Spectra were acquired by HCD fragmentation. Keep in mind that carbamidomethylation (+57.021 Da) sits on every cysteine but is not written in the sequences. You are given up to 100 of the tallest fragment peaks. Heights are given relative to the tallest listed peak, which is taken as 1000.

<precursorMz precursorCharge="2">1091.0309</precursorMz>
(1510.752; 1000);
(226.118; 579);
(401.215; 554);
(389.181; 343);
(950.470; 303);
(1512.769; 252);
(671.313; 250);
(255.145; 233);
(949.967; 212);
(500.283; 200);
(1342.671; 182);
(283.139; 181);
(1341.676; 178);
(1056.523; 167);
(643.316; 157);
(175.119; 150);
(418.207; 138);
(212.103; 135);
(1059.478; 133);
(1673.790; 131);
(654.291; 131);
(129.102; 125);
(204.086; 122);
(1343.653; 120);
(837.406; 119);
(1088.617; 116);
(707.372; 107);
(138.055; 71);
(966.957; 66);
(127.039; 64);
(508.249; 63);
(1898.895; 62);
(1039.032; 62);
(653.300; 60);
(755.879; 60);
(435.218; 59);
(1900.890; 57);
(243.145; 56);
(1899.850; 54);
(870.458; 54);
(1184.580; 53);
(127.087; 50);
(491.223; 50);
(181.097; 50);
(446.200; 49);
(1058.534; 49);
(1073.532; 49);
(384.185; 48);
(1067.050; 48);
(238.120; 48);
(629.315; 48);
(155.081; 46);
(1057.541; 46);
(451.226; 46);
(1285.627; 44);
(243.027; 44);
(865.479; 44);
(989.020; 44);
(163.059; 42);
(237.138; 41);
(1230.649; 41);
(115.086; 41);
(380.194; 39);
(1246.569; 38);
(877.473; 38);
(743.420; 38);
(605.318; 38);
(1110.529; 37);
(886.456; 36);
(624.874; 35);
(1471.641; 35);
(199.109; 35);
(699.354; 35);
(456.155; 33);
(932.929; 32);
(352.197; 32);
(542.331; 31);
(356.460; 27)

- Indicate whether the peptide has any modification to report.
  Modifications to report: none.

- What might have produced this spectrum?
  GPGAPQYPAGTQGEQLEVPER (prob. 99%)

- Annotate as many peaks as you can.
  175.119 -> y1; 401.215 -> y3; 500.283 -> y4; 629.315 -> y5; 870.458 -> y7; 1056.523 -> y9; 1184.580 -> y10; 1285.627 -> y11; 643.316 -> y11(2+); 1342.671 -> y12; 1510.752 -> y14; 755.879 -> y14(2+); 1673.790 -> y15; 837.406 -> y15(2+); 1898.895 -> y17; 949.967 -> y17(2+); 155.081 -> b2; 212.103 -> b3; 283.139 -> b4; 380.194 -> b5; 508.249 -> b6; 671.313 -> b7; 384.185 -> y3-NH3; 491.223 -> b6-NH3; 653.300 -> b7-H2O; 654.291 -> b7-NH3; 127.087 -> a2; 255.145 -> a4; 352.197 -> a5; 226.118 -> internal PQ; 389.181 -> internal PQY; 451.226 -> internal PGAPQ; 950.470 -> y17(2+) isotope

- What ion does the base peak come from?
  The peak at m/z 1510.752 is the ion y14, which here means the last 14 residues (PAGTQGEQLEVPER), charge 1+.

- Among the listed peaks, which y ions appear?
  y1, y3, y4, y5, y7, y9, y10, y11, y12, y14, y15 and y17.

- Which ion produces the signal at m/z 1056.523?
  The peak at m/z 1056.523 comes from y9, that is, the last 9 residues (GEQLEVPER), charge 1+.

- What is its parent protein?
  SPRY domain-containing SOCS box protein 2 (SPSB2, Q99619), residues 146 to 166.